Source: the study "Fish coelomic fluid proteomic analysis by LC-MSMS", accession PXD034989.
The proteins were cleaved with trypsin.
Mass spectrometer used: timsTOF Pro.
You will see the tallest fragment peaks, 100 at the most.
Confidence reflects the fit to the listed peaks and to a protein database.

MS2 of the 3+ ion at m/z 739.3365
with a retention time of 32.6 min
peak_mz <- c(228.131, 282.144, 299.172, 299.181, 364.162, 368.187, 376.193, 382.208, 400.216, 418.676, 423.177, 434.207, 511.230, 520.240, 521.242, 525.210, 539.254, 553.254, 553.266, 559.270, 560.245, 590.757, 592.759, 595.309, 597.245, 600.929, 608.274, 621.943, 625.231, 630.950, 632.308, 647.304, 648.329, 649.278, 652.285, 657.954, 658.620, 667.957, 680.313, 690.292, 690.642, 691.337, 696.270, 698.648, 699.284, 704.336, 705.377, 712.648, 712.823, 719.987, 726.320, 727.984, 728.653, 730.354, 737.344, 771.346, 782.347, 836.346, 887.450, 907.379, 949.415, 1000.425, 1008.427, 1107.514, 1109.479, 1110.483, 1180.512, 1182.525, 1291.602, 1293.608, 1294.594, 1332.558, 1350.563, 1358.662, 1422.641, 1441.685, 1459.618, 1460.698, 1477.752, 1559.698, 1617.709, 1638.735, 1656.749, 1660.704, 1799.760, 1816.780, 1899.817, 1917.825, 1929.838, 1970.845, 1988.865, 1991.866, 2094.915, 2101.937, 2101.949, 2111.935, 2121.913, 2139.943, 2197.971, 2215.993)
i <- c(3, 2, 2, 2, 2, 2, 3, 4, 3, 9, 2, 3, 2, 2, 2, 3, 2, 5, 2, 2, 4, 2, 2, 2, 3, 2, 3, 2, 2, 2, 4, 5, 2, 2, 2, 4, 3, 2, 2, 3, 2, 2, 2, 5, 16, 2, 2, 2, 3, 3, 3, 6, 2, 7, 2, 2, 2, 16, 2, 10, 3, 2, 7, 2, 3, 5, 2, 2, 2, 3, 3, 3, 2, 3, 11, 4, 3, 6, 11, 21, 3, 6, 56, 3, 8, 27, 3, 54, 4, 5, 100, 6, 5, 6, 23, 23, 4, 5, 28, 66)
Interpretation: NLATC[+57.0215]PHELATTAHC[+57.0215]YSNR (confident, 99%)
Modifications: carbamidomethylation on C5 and carbamidomethylation on C15 | Formula: C91H142N30O31S2 | Error: -1.0 ppm | Explained intensity: 67% | Order not shown by the fragments: S17-R19
Annotated peaks: [(228.13, "b2"), (282.14, "b3-NH3"), (299.17, "b3"), (364.16, "internal-PHE"), (376.19, "y3"), (382.21, "b4-H2O"), (400.22, "b4"), (418.68, "y6++"), (521.24, "y4-H2O"), (539.25, "y4"), (560.25, "b5"), (590.76, "y10++"), (647.30, "y11++"), (699.28, "y5"), (771.35, "y13-H2O++"), (836.35, "y6"), (907.38, "y7"), (1008.43, "y8"), (1107.51, "b10"), (1109.48, "y9"), (1180.51, "y10"), (1291.60, "b12-H2O"), (1293.61, "y11"), (1422.64, "y12"), (1559.70, "y13"), (1638.74, "y14-H2O"), (1656.75, "y14"), (1660.70, "b15-NH3"), (1799.76, "y15-NH3"), (1816.78, "y15"), (1899.82, "y16-H2O"), (1917.83, "y16"), (1970.85, "y17-H2O"), (1988.87, "y17"), (2101.95, "y18"), (2215.99, "precursor")]